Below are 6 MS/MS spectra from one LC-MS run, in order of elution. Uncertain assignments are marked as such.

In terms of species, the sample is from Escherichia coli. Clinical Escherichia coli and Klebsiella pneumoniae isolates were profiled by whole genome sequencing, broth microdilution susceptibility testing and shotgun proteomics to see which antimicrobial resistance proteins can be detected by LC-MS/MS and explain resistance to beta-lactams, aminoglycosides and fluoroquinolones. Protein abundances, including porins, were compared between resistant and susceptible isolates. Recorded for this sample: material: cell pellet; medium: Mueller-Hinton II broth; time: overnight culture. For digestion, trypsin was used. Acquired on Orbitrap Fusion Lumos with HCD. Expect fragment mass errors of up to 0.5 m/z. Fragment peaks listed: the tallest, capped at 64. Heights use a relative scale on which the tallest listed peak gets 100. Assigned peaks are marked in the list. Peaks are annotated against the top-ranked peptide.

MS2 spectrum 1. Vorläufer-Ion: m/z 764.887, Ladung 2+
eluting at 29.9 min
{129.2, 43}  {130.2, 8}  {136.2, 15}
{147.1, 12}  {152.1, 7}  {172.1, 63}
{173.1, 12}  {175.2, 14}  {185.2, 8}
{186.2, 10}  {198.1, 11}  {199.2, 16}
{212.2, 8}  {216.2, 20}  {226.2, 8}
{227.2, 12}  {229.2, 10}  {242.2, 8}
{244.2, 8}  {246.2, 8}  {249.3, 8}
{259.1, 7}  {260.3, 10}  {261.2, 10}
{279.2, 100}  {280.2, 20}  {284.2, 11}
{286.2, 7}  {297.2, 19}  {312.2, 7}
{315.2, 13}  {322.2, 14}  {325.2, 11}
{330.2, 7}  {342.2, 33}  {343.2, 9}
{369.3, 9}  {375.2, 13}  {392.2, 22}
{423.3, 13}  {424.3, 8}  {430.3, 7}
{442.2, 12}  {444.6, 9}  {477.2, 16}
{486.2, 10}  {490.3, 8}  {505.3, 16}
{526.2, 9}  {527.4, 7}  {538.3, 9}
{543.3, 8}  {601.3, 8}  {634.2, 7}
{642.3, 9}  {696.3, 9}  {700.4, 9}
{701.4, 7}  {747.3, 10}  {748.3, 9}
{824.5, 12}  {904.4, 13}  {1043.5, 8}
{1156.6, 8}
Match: unassigned

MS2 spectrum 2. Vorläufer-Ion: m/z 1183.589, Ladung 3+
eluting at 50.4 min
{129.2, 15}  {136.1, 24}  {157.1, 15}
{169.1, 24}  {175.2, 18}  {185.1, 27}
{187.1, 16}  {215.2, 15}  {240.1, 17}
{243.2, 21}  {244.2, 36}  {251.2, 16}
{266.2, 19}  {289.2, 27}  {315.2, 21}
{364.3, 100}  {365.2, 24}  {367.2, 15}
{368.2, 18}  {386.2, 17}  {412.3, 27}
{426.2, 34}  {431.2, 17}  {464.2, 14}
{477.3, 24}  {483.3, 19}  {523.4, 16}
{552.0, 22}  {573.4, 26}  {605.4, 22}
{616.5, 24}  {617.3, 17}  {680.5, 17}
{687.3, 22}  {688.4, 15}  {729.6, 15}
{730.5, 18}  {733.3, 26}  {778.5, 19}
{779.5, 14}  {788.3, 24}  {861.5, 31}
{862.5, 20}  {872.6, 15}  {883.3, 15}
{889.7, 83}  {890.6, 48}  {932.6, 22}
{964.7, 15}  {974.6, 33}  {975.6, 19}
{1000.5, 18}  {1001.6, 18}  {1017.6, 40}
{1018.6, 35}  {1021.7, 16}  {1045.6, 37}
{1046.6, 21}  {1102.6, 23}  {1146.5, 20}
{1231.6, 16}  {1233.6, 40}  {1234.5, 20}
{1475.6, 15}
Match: unknown

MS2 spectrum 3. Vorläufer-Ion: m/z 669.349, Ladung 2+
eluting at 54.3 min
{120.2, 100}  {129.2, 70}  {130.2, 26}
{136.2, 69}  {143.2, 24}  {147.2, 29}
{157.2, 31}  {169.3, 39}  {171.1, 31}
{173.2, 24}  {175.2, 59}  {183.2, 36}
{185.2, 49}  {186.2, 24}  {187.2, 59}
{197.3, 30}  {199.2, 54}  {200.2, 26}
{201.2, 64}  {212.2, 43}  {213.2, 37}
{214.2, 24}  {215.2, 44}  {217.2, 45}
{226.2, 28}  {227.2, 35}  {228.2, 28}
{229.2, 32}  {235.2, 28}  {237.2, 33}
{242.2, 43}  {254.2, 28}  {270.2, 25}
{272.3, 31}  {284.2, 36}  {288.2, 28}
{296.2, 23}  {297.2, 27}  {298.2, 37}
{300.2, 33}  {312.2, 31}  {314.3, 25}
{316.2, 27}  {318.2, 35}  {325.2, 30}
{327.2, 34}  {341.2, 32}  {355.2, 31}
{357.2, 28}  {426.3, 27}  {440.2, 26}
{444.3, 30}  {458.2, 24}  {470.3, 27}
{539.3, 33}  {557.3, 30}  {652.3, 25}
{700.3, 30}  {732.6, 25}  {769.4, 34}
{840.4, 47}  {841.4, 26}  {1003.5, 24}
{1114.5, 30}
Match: unidentified

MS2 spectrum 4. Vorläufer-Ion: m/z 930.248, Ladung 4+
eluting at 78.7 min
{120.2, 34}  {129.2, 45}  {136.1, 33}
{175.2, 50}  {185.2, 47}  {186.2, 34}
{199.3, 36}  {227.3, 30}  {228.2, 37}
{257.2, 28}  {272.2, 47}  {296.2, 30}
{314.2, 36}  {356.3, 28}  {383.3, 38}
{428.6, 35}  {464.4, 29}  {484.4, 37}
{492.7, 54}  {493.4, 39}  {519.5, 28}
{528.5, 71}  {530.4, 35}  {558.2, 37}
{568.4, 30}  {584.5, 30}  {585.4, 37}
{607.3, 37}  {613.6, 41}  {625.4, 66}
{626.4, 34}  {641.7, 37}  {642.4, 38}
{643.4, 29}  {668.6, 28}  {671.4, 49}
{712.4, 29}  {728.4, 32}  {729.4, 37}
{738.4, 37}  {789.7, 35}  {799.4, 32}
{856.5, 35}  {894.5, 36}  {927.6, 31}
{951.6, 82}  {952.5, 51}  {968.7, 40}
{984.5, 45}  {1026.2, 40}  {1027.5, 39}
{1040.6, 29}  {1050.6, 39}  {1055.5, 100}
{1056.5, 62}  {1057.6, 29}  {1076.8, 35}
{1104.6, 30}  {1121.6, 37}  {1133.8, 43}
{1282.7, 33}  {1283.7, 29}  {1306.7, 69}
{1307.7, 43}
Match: no peptide assigned

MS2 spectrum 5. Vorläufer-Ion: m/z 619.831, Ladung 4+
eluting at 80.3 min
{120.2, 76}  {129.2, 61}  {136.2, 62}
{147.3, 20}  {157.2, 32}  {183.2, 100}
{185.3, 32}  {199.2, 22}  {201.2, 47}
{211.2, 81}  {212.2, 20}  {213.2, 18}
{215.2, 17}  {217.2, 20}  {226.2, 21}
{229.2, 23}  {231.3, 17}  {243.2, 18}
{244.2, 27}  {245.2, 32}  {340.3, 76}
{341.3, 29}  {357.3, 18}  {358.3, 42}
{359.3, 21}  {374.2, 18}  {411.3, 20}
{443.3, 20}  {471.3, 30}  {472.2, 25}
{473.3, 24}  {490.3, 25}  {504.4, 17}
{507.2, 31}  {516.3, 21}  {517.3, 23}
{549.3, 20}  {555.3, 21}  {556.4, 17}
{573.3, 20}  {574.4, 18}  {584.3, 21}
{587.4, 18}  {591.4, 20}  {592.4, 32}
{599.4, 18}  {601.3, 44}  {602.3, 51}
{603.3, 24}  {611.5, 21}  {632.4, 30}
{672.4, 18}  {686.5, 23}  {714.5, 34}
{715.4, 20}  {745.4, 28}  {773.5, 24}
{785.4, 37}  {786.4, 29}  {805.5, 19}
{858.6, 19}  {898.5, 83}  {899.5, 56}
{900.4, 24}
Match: no reliable match

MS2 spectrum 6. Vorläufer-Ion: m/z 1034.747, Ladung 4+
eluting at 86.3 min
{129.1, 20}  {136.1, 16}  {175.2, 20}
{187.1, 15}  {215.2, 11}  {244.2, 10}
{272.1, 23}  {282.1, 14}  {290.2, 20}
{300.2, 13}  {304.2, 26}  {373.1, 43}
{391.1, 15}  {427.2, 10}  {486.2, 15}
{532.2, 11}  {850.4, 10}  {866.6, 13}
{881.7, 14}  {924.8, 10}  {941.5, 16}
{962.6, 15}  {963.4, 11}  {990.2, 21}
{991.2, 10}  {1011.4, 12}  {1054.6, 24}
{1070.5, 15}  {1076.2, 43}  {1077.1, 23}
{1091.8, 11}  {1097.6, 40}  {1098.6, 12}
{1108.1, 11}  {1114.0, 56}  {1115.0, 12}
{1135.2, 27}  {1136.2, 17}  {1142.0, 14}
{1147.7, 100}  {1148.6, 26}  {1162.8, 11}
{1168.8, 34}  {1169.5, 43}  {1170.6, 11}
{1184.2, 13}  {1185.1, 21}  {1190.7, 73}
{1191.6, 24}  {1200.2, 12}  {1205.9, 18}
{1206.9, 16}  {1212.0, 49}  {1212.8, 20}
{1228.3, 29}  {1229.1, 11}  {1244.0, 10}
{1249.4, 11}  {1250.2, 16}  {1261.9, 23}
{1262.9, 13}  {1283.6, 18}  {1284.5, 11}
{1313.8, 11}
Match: unidentified